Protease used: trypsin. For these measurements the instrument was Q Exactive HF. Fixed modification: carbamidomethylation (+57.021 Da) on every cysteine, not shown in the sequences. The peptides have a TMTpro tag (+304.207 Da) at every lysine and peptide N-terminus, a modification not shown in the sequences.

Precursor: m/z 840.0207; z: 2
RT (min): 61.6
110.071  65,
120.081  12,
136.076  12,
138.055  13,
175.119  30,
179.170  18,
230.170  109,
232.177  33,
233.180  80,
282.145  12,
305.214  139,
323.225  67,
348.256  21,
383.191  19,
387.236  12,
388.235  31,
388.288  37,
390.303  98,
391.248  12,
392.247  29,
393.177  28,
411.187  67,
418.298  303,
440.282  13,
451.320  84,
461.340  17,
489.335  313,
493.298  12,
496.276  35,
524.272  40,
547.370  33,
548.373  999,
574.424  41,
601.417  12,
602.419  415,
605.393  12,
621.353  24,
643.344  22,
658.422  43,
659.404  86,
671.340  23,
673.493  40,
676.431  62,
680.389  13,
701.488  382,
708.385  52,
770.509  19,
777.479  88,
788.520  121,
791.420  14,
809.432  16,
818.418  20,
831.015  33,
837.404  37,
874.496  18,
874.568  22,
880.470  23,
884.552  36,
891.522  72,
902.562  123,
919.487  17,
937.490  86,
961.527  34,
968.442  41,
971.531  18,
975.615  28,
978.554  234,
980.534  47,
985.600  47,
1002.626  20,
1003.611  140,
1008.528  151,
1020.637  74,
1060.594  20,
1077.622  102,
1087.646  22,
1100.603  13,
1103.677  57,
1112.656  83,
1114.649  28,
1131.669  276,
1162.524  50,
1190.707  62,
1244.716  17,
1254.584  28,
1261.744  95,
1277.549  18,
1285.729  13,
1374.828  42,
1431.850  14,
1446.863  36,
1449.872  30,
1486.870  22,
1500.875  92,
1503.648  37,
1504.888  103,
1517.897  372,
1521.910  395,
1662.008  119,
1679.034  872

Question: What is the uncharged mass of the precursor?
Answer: 1678.027 Da, where the mass equals 2 times (m/z − 1.00728).

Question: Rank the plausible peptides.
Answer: LALVSNTQPK
Certainty: near certain

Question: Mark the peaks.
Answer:
m/z 305.214: tag ion
m/z 390.303: a1
m/z 418.298: b1
m/z 451.320: y1
m/z 461.340: a2
m/z 489.335: b2
m/z 548.373: y2
m/z 574.424: a3
m/z 602.419: b3
m/z 658.422: y3-H2O
m/z 659.404: y3-NH3
m/z 673.493: a4
m/z 676.431: y3
m/z 701.488: b4
m/z 770.509: b5-H2O
m/z 777.479: y4
m/z 788.520: b5
m/z 831.015: precursor-H2O++
m/z 874.496: y5-NH3
m/z 874.568: a6
m/z 884.552: b6-H2O
m/z 891.522: y5
m/z 902.562: b6
m/z 961.527: y6-NH3
m/z 975.615: a7
m/z 978.554: y6
m/z 985.600: b7-H2O
m/z 1003.611: b7
m/z 1060.594: y7-NH3
m/z 1077.622: y7
m/z 1103.677: a8
m/z 1114.649: b8-NH3
m/z 1131.669: b8
m/z 1190.707: y8
m/z 1244.716: y9-NH3
m/z 1261.744: y9
m/z 1679.034: precursor

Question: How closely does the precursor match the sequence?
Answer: That is an error of -0.4 ppm, since the calculated m/z is 840.0210.

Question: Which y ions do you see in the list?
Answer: y1, y2, y3, y4, y5, y6, y7, y8 and y9.